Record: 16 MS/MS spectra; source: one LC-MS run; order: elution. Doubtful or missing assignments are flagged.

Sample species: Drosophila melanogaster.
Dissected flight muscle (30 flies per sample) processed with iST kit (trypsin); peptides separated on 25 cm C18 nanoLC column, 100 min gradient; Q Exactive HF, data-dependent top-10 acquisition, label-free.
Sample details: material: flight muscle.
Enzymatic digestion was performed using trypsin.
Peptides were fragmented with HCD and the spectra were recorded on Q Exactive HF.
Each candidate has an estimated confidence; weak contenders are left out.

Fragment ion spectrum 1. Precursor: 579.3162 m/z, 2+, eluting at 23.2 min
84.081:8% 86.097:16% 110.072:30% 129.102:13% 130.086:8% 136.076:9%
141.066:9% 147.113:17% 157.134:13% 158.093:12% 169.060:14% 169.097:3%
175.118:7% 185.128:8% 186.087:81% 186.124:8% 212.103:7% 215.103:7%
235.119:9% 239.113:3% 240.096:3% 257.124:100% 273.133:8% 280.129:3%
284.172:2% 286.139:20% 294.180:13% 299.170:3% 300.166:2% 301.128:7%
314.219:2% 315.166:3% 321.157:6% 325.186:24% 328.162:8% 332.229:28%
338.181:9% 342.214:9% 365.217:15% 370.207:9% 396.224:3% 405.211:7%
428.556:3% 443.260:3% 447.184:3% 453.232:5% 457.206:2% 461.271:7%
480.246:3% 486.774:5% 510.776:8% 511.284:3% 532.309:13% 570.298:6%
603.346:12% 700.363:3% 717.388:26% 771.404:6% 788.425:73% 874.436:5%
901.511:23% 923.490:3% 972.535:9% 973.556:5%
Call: ANAIANAAEK[Carbamidomethyl]K
How sure: medium, 75%
Next best: none close
Matched peaks: 147.113 (y(1)) | 332.229 (y(2)) | 461.271 (y(3)) | 532.309 (y(4)) | 603.346 (y(5)) | 717.388 (y(6)) | 788.425 (y(7)) | 901.511 (y(8)) | 486.774 (y(9)++) | 186.087 (b(2)) | 257.124 (b(3)) | 370.207 (b(4)) | 129.102 (y(1)-H2O) | 130.086 (y(1)-NH3) | 314.219 (y(2)-H2O) | 443.260 (y(3)-H2O) | 700.363 (y(6)-NH3) | 771.404 (y(7)-NH3) | 169.060 (b(2)-NH3) | 239.113 (b(3)-H2O) | 240.096 (b(3)-NH3) | 158.093 (a(2)) | 342.214 (a(4)) | 157.134 (AI-CO internal) | 185.128 (AI internal) | 299.170 (NAI internal) | 315.166 (EK[Carbamidomethyl] internal) | 328.162 (ANAA internal) | 84.081 (K-NH3 immonium) | 86.097 (L/I immonium)

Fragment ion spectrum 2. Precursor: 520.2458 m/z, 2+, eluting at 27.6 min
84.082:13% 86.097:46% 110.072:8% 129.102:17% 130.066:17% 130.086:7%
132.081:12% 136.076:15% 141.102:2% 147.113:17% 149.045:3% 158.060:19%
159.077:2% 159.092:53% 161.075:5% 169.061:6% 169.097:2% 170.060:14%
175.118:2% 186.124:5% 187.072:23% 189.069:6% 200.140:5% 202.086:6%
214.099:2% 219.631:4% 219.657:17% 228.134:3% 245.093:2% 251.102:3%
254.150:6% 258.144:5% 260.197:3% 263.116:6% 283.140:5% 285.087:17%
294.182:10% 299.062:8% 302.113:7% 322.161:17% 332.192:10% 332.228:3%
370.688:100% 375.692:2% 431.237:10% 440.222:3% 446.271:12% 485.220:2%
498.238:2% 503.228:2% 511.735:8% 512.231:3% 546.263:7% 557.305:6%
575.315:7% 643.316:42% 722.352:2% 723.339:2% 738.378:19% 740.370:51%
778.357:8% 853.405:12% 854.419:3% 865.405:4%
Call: WDYENK[Carbamidomethyl]K
How sure: fairly high, 90%
Next best: none close
Matched peaks: 147.113 (y(1)) | 332.228 (y(2)) | 446.271 (y(3)) | 575.315 (y(4)) | 738.378 (y(5)) | 853.405 (y(6)) | 302.113 (b(2)) | 129.102 (y(1)-H2O) | 130.086 (y(1)-NH3) | 557.305 (y(4)-H2O) | 511.735 (parent-NH3++) | 84.082 (K-NH3 immonium) | 136.076 (Y immonium) | 159.092 (W immonium)

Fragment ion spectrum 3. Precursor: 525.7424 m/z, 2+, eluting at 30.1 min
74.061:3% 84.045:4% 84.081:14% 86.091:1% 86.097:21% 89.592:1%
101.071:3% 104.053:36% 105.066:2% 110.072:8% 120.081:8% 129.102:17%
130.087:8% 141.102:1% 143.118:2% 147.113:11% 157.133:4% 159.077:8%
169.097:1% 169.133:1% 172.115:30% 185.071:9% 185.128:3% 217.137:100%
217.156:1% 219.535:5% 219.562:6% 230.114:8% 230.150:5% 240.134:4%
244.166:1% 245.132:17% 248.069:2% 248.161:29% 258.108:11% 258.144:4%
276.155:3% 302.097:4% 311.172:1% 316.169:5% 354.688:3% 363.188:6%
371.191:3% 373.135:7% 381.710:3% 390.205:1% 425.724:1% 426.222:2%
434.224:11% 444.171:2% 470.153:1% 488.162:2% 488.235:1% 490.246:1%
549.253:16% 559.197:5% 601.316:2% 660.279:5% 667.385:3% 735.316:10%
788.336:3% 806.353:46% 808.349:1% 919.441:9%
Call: MLAE[Carbamidomethyl]DADTK
How sure: medium, 75%
Next best: none close
Matched peaks: 147.113 (y(1)) | 248.161 (y(2)) | 363.188 (y(3)) | 434.224 (y(4)) | 549.253 (y(5)) | 735.316 (y(6)) | 806.353 (y(7)) | 919.441 (y(8)) | 245.132 (b(2)) | 316.169 (b(3)) | 129.102 (y(1)-H2O) | 130.087 (y(1)-NH3) | 230.150 (y(2)-H2O) | 788.336 (y(7)-H2O) | 217.137 (a(2)) | 157.133 (LA-CO internal) | 185.128 (LA internal) | 230.114 (AE[Carbamidomethyl]-CO internal) | 258.108 (AE[Carbamidomethyl] internal) | 302.097 (E[Carbamidomethyl]D internal) | 371.191 (LAE[Carbamidomethyl] internal) | 373.135 (AE[Carbamidomethyl]D internal) | 444.171 (AE[Carbamidomethyl]DA internal) | 488.162 (E[Carbamidomethyl]DAD internal) | 74.061 (T immonium) | 84.081 (K-NH3 immonium) | 86.097 (L/I immonium) | 104.053 (M immonium)

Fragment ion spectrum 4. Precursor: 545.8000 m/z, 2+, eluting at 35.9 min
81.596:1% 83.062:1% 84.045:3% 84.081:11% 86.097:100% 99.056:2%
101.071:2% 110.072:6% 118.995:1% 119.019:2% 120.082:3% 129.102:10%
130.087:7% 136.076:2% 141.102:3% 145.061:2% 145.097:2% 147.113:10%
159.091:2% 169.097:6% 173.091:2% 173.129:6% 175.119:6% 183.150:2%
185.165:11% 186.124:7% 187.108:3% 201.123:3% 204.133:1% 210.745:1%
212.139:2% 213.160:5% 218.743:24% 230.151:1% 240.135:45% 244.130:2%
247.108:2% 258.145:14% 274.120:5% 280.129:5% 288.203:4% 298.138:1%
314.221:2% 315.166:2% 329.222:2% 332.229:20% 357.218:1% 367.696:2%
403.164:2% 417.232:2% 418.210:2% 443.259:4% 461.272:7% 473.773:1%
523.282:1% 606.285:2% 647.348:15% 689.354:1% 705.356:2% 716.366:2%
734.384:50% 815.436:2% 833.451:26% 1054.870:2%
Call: GSIVSWEK[Carbamidomethyl]K
How sure: medium, 75%
Next best: none close
Matched peaks: 147.113 (y(1)) | 332.229 (y(2)) | 461.272 (y(3)) | 647.348 (y(4)) | 734.384 (y(5)) | 367.696 (y(5)++) | 833.451 (y(6)) | 417.232 (y(6)++) | 473.773 (y(7)++) | 145.061 (b(2)) | 258.145 (b(3)) | 357.218 (b(4)) | 129.102 (y(1)-H2O) | 130.087 (y(1)-NH3) | 314.221 (y(2)-H2O) | 443.259 (y(3)-H2O) | 716.366 (y(5)-H2O) | 815.436 (y(6)-H2O) | 240.135 (b(3)-H2O) | 230.151 (a(3)) | 169.097 (VS-H2O internal) | 173.129 (SI-CO internal) | 185.165 (IV-CO internal) | 187.108 (VS internal) | 201.123 (SI internal) | 213.160 (IV internal) | 274.120 (SW internal) | 315.166 (EK[Carbamidomethyl] internal) | 403.164 (SWE internal) | 84.045 (E-H2O immonium) | 84.081 (K-NH3 immonium) | 86.097 (L/I immonium) | 159.091 (W immonium)

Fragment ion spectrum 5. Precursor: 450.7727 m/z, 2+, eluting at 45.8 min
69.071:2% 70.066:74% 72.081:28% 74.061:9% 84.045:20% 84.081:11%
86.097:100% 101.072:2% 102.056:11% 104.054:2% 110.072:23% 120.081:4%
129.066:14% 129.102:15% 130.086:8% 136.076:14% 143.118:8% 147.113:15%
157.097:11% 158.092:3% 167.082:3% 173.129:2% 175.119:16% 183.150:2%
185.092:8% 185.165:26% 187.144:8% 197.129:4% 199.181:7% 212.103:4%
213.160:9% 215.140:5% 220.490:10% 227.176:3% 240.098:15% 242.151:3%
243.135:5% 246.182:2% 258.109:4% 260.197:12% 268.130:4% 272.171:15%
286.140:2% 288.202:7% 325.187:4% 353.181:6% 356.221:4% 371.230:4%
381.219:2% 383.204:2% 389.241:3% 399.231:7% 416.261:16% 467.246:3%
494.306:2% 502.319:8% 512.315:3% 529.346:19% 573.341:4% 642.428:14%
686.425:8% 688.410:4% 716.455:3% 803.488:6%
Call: PSTILELK
How sure: high, 99%
Next best: none close
Matched peaks: 147.113 (y(1)) | 260.197 (y(2)) | 389.241 (y(3)) | 502.319 (y(4)) | 716.455 (y(6)) | 803.488 (y(7)) | 185.092 (b(2)) | 286.140 (b(3)) | 512.315 (b(5)) | 129.102 (y(1)-H2O) | 130.086 (y(1)-NH3) | 371.230 (y(3)-H2O) | 167.082 (b(2)-H2O) | 268.130 (b(3)-H2O) | 381.219 (b(4)-H2O) | 157.097 (a(2)) | 187.144 (TI-CO internal) | 197.129 (TI-H2O internal) | 199.181 (IL-CO internal) | 215.140 (TI internal) | 227.176 (IL internal) | 243.135 (LE internal) | 356.221 (ILE internal) | 70.066 (P immonium) | 74.061 (T immonium) | 84.045 (E-H2O immonium) | 84.081 (K-NH3 immonium) | 86.097 (L/I immonium) | 102.056 (E immonium)

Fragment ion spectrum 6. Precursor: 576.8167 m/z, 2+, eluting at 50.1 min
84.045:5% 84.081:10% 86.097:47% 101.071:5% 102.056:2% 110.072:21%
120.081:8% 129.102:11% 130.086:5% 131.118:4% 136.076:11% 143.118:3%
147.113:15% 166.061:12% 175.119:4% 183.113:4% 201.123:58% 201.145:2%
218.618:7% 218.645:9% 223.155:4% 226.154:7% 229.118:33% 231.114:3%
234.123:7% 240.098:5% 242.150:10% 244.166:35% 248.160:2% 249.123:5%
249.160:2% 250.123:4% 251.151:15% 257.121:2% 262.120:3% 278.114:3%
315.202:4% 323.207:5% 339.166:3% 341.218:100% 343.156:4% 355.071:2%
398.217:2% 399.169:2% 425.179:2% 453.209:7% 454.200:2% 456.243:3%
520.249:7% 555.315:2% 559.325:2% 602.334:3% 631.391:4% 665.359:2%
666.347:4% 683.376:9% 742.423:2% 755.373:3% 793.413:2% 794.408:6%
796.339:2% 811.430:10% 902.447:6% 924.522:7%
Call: DLLQQVN[Deamidated]PPK
How sure: high, 99%
Next best: none close
Matched peaks: 147.113 (y(1)) | 244.166 (y(2)) | 341.218 (y(3)) | 456.243 (y(4)) | 555.315 (y(5)) | 683.376 (y(6)) | 811.430 (y(7)) | 924.522 (y(8)) | 229.118 (b(2)) | 129.102 (y(1)-H2O) | 130.086 (y(1)-NH3) | 226.154 (y(2)-H2O) | 323.207 (y(3)-H2O) | 666.347 (y(6)-NH3) | 794.408 (b(7)-H2O) | 201.123 (a(2)) | 242.150 (LQ internal) | 84.045 (Q-NH3 immonium) | 84.081 (K-NH3 immonium) | 86.097 (L/I immonium) | 101.071 (Q immonium)

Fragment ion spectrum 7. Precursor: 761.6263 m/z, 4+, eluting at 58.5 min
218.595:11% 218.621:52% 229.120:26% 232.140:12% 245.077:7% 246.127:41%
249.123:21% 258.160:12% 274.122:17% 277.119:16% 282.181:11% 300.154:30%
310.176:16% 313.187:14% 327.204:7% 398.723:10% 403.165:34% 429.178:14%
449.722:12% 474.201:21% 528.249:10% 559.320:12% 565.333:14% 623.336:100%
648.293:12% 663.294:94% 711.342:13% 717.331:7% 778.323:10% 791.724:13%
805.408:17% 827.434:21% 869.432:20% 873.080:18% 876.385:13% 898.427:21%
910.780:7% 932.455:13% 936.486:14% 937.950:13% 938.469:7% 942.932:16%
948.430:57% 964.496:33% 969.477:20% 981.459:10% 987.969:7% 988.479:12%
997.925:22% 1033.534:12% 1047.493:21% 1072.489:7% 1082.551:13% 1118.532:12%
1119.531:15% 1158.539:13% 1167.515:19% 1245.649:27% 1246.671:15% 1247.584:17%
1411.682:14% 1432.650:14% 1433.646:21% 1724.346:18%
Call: LAQLDELEQQHEAAQQQLAHLC[Carbamidomethyl]QNAR as its M+1 isotope
How sure: medium, 80%
Next best: none close
Matched peaks: 648.293 (y(5)) | 898.427 (y(7)) | 449.722 (y(7)++) | 300.154 (y(7)+++) | 969.477 (y(8)) | 1082.551 (y(9)) | 869.432 (y(15)++) | 937.950 (y(16)++) | 791.724 (y(20)+++) | 873.080 (y(22)+++) | 910.780 (y(23)+++) | 313.187 (b(3))

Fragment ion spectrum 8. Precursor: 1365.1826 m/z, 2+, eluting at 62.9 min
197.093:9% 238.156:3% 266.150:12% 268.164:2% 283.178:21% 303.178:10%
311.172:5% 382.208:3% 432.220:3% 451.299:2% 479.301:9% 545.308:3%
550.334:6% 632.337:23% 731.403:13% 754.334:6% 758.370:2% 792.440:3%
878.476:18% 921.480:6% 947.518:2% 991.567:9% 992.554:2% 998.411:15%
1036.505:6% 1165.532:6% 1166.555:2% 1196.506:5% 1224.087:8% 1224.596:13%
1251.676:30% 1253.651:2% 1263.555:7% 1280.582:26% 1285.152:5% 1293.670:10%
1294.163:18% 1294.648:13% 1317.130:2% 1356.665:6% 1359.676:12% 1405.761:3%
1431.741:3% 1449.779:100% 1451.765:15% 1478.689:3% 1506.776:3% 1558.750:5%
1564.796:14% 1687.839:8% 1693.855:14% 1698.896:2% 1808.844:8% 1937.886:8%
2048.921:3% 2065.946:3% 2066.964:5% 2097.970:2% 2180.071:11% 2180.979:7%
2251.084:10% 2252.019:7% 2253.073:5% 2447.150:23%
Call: PK[Carbamidomethyl]PVANQEDEDPTPYLFVSLEQR
How sure: low, 60%
Next best: [Carbamidomethyl]-PKPVANQEDEDPTPYLFVSLEQR (very low, 10%)
Too few site-determining ions to place the modification firmly.
Matched peaks for the leading candidate: 303.178 (y(2)) | 432.220 (y(3)) | 545.308 (y(4)) | 632.337 (y(5)) | 731.403 (y(6)) | 878.476 (y(7)) | 991.567 (y(8)) | 1251.676 (y(10)) | 1449.779 (y(12)) | 1564.796 (y(13)) | 1693.855 (y(14)) | 1808.844 (y(15)) | 1937.886 (y(16)) | 2065.946 (y(17)) | 2251.084 (y(19)) | 2447.150 (y(21)) | 1224.087 (y(21)++) | 283.178 (b(2)) | 479.301 (b(4)) | 550.334 (b(5)) | 792.440 (b(7)) | 921.480 (b(8)) | 1036.505 (b(9)) | 1165.532 (b(10)) | 1280.582 (b(11)) | 1478.689 (b(13)) | 1431.741 (y(12)-H2O) | 2048.921 (y(17)-NH3) | 1166.555 (y(20)-H2O++) | 266.150 (b(2)-NH3) | 1263.555 (b(11)-NH3) | 1356.665 (parent-NH3++) | 268.164 (PVA internal) | 382.208 (PVAN internal) | 1224.596 (y(21)++ isotope) | 2066.964 (y(17) isotope)

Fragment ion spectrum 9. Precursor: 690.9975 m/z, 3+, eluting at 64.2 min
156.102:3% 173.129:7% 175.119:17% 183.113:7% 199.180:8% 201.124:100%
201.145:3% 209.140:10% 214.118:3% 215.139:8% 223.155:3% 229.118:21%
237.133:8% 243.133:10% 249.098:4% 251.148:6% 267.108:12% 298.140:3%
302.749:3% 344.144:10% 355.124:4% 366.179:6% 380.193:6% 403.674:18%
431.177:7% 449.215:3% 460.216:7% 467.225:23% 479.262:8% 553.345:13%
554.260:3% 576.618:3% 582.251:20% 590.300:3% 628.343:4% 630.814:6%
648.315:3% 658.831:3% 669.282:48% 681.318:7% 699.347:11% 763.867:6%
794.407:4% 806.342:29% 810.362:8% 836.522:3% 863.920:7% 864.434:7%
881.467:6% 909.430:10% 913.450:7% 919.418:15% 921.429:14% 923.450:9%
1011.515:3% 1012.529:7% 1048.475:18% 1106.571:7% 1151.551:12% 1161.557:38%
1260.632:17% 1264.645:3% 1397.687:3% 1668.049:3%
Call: DLDSLEHVLEIHSDYER as its M+1 isotope
How sure: high, 99%
Next best: none close
Matched peaks: 175.119 (y(1)) | 467.225 (y(3)) | 582.251 (y(4)) | 669.282 (y(5)) | 806.342 (y(6)) | 403.674 (y(6)++) | 919.418 (y(7)) | 460.216 (y(7)++) | 1048.475 (y(8)) | 1161.557 (y(9)) | 1260.632 (y(10)) | 630.814 (y(10)++) | 1397.687 (y(11)) | 699.347 (y(11)++) | 763.867 (y(12)++) | 863.920 (y(14)++) | 921.429 (y(15)++) | 229.118 (b(2)) | 344.144 (b(3)) | 431.177 (b(4)) | 810.362 (b(7)) | 909.430 (b(8)) | 1151.551 (b(10)) | 1264.645 (b(11)) | 449.215 (y(3)-H2O) | 201.124 (a(2)) | 209.140 (HV-CO internal) | 215.139 (LE-CO internal) | 223.155 (IH-CO internal) | 237.133 (HV internal) | 243.133 (LE internal) | 249.098 (EH-H2O internal) | 251.148 (IH internal) | 267.108 (EH internal) | 366.179 (EHV internal) | 380.193 (LEH internal) | 479.262 (LEHV internal)

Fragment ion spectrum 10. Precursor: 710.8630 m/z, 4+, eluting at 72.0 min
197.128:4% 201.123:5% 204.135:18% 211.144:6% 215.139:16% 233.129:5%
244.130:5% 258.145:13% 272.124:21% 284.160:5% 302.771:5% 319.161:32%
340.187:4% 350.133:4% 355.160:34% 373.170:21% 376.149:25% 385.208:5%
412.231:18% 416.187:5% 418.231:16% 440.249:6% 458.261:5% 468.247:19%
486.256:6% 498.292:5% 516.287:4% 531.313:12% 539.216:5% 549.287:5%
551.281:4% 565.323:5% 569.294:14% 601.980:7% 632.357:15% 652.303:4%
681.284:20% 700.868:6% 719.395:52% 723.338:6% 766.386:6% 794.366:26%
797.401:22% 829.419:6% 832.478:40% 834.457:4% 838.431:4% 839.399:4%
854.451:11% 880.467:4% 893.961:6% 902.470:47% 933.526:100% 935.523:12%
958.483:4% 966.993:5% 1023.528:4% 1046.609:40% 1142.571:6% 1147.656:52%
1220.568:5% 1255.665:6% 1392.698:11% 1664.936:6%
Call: LPYDYAALEPIIC[Carbamidomethyl]REIMELHHQK as its M+1 isotope
How sure: fairly high, 90%
Next best: none close
Matched peaks: 412.231 (y(3)) | 549.287 (y(4)) | 797.401 (y(12)++) | 902.470 (y(14)++) | 601.980 (y(14)+++) | 966.993 (y(15)++) | 1023.528 (y(16)++) | 211.144 (b(2)) | 652.303 (b(5)) | 723.338 (b(6)) | 794.366 (b(7)) | 838.431 (b(14)++) | 258.145 (y(2)-NH3) | 958.483 (y(15)-NH3++) | 829.419 (b(14)-H2O++) | 893.961 (b(15)-H2O++) | 340.187 (LEP internal) | 350.133 (DYA internal) | 376.149 (PYD internal) | 385.208 (AALE internal) | 539.216 (PYDY internal) | 681.284 (PYDYAA internal)

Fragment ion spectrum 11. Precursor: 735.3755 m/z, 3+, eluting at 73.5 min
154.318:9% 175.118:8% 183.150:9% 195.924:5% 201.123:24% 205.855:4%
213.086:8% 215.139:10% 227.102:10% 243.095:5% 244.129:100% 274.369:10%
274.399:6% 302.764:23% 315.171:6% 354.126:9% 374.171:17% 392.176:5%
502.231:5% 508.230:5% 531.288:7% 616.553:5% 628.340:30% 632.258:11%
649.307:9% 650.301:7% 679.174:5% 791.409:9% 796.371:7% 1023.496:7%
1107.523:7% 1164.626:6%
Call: FPEFQFPDVKVDPITQAPQ as its M+1 isotope
How sure: fairly high, 90%
Next best: none close
Matched peaks: 244.129 (y(2)) | 315.171 (y(3)) | 374.171 (b(3)) | 649.307 (b(5)) | 796.371 (b(6)) | 1107.523 (b(9)) | 227.102 (y(2)-NH3) | 213.086 (PD internal) | 215.139 (IT internal) | 502.231 (PEFQ internal)

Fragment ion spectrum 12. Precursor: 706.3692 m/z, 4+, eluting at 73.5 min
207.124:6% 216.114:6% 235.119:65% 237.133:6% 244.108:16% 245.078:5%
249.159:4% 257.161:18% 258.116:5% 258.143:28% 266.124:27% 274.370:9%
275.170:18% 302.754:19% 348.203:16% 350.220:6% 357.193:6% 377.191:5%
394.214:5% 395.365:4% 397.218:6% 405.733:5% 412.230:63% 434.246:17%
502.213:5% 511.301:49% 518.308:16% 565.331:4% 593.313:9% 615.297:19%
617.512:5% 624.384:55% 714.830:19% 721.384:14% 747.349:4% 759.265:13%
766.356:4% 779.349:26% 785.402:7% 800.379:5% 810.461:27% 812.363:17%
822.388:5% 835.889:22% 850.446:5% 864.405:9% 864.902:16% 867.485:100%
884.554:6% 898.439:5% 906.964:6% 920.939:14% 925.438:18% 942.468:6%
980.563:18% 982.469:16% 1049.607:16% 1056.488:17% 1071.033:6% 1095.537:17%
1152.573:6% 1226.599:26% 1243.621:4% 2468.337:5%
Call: GIPHIYEGDLMKEDELLGWLVHQK as its M+2 isotope
How sure: high, 99%
Next best: none close
Matched peaks: 275.170 (y(2)) | 412.230 (y(3)) | 511.301 (y(4)) | 624.384 (y(5)) | 810.461 (y(6)) | 405.733 (y(6)++) | 867.485 (y(7)) | 434.246 (y(7)++) | 980.563 (y(8)) | 518.308 (b(5)) | 982.469 (b(9)) | 1095.537 (b(10)) | 1226.599 (b(11)) | 864.405 (b(15)++) | 920.939 (b(16)++) | 257.161 (y(2)-H2O) | 258.143 (y(2)-NH3) | 397.218 (y(6)-NH3++) | 850.446 (y(7)-NH3) | 207.124 (PH-CO internal) | 216.114 (GW-CO internal) | 235.119 (PH internal) | 237.133 (VH internal) | 244.108 (GW internal) | 245.078 (ED internal) | 266.124 (HQ internal) | 348.203 (IPH internal) | 350.220 (LVH internal) | 357.193 (LGW internal) | 502.213 (KEDE internal) | 864.902 (b(15)++ isotope)

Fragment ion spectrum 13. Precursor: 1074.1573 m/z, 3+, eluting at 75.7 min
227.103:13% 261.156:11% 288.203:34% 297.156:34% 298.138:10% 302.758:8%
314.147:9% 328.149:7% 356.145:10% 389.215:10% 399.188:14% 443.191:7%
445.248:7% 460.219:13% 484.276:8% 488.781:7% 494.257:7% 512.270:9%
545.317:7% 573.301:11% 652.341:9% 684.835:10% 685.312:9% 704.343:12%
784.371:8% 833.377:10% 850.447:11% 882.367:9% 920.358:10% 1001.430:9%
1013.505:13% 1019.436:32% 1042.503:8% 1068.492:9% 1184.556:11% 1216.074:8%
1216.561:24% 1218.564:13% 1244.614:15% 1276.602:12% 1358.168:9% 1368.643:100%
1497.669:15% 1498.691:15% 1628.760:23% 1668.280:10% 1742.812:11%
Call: STTEEEGWVPAQYLMEPEEYAQYVQNK as its M+1 isotope
How sure: fairly high, 90%
Next best: none close
Matched peaks: 261.156 (y(2)) | 389.215 (y(3)) | 850.447 (y(7)) | 1013.505 (y(8)) | 1368.643 (y(11)) | 684.835 (y(11)++) | 1497.669 (y(12)) | 920.358 (b(8)) | 1019.436 (b(9)) | 1001.430 (b(9)-H2O) | 297.156 (PAQ internal) | 356.145 (EPE internal) | 460.219 (PAQY internal) | 573.301 (PAQYL internal) | 704.343 (PAQYLM internal)

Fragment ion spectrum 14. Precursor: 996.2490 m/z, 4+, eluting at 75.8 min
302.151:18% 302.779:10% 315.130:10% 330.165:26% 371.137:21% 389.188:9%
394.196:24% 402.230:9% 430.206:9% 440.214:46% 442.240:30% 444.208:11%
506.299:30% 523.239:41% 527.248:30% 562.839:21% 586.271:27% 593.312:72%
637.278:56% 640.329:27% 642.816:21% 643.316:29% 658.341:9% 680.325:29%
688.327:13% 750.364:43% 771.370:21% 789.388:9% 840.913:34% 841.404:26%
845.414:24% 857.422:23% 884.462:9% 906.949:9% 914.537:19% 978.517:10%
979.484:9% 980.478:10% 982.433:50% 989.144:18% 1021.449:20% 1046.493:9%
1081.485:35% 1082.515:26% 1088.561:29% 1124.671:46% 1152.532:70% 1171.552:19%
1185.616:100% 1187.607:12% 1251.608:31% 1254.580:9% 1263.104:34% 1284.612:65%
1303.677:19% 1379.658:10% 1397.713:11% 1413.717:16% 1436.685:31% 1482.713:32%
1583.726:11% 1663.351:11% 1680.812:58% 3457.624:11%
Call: TIDASGLMIIPGGIDPHTHMQLPFGGAVAVDDFYHGTK as its M+3 isotope
How sure: fairly high, 90%
Next best: none close
Matched peaks: 442.240 (y(4)) | 982.433 (y(8)) | 1081.485 (y(9)) | 1152.532 (y(10)) | 1251.608 (y(11)) | 1379.658 (y(13)) | 1436.685 (y(14)) | 1583.726 (y(15)) | 1680.812 (y(16)) | 840.913 (y(16)++) | 1263.104 (y(23)++) | 1482.713 (y(28)++) | 330.165 (b(3)) | 658.341 (b(7)) | 789.388 (b(8)) | 1254.580 (y(23)-NH3++) | 527.248 (b(6)-H2O) | 640.329 (b(7)-H2O) | 771.370 (b(8)-H2O) | 884.462 (b(9)-H2O) | 302.151 (GLM internal) | 389.188 (SGLM internal) | 430.206 (PFGGA internal) | 440.214 (PGGID internal)

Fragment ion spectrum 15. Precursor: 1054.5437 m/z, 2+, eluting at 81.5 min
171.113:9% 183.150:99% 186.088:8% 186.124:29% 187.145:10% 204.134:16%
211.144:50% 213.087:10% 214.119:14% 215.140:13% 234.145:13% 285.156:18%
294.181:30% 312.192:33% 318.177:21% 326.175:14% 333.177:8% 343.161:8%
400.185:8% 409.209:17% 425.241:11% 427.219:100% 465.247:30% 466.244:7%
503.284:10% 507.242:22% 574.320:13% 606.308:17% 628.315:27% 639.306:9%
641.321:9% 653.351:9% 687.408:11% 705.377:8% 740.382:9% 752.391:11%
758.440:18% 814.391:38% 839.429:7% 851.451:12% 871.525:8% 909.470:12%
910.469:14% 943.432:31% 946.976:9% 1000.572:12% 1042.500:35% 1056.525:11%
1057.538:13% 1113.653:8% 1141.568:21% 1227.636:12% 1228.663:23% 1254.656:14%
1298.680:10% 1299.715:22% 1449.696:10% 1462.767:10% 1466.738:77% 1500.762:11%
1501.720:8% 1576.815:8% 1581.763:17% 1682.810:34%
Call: LTPITDPDLVVEWYFNGK as its M+1 isotope
How sure: high, 99%
Next best: none close
Matched peaks: 204.134 (y(2)) | 318.177 (y(3)) | 465.247 (y(4)) | 628.315 (y(5)) | 814.391 (y(6)) | 943.432 (y(7)) | 1042.500 (y(8)) | 1141.568 (y(9)) | 1254.656 (y(10)) | 1466.738 (y(12)) | 1581.763 (y(13)) | 1682.810 (y(14)) | 946.976 (y(16)++) | 215.140 (b(2)) | 312.192 (b(3)) | 186.124 (y(2)-H2O) | 1449.696 (y(12)-NH3) | 294.181 (b(3)-H2O) | 187.145 (a(2)) | 425.241 (PDLV internal) | 427.219 (PITD internal) | 653.351 (PDLVVE internal)

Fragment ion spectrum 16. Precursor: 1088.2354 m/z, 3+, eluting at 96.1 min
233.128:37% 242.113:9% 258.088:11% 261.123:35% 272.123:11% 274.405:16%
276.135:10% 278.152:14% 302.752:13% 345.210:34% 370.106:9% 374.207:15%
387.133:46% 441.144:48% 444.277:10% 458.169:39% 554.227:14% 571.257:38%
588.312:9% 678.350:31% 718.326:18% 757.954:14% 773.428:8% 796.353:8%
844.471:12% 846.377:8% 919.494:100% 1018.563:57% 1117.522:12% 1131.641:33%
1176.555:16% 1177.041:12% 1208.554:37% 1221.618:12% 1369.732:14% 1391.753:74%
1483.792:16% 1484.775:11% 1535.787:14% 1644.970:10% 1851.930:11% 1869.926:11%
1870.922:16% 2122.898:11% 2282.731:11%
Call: STAEAFQILISHALGDAGSPYLVGAISEAIMK as its M+2 isotope
How sure: medium, 75%
Next best: STAEAFQ[Deamidated]ILISHALGDAGSPYLVGAISEAIMK as its M+1 isotope (very low, 10%)
Deamidation and a 13C precursor both add about 1 Da.
Matched peaks for the leading candidate: 278.152 (y(2)) | 678.350 (y(6)) | 919.494 (y(9)) | 1018.563 (y(10)) | 1131.641 (y(11)) | 1391.753 (y(13)) | 1535.787 (y(15)) | 1369.732 (b(13)) | 1869.926 (b(19)) | 261.123 (y(2)-NH3) | 374.207 (y(3)-NH3) | 773.428 (y(7)-H2O) | 844.471 (y(8)-H2O) | 242.113 (b(3)-H2O) | 1851.930 (b(19)-H2O) | 272.123 (AEA internal) | 276.135 (FQ internal) | 1870.922 (b(19) isotope)